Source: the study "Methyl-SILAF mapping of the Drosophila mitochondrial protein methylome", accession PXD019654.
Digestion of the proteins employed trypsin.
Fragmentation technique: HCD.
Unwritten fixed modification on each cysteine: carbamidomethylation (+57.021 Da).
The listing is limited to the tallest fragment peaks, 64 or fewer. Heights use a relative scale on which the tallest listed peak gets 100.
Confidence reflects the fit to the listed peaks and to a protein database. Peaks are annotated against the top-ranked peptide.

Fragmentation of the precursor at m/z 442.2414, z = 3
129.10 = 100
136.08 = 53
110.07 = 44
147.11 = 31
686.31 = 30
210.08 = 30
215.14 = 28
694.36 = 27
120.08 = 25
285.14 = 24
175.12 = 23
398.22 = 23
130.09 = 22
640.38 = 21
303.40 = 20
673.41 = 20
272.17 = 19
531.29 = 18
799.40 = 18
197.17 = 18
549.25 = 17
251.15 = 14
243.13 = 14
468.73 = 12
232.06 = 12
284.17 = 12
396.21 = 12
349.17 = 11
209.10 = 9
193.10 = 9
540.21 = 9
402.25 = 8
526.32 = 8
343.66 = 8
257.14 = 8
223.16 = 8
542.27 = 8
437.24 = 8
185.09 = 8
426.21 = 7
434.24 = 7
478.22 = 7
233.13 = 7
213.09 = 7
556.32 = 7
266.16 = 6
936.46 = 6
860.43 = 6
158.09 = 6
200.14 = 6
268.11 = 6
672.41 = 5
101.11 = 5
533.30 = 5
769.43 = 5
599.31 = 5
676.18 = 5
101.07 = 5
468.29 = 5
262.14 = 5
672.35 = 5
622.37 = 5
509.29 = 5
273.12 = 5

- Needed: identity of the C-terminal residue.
  K, that is, lysine.

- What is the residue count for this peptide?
  Residues: 11.

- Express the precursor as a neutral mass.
  1323.702 Da; that is (m/z − 1.00728) times 3.

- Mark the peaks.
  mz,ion
147.11,y1
262.14,y2
349.17,y3
478.22,y4
549.25,y5
686.31,y6
343.66,y6++
799.40,y7
936.46,y8
468.73,y8++
542.27,y9++
526.32,b4
129.10,y1-H2O
130.09,y1-NH3
509.29,b4-NH3
622.37,b5-NH3
101.11,a1
398.22,internal-IFH
110.07,Imm-H
120.08,Imm-F

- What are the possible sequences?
  KIFHIHAESDK
Chance of being right: 0.99
Close rivals: none found

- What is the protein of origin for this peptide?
  MICOS complex subunit Mic60 (Mitofilin, P91928), residues 455 to 465.

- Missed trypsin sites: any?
  Total missed: 1 (after K1).

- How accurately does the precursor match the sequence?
  Referenced to the computed m/z of 442.2385, the error is +6.7 ppm.

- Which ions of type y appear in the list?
  y1, y2, y3, y4, y5, y6, y7, y8 and y9.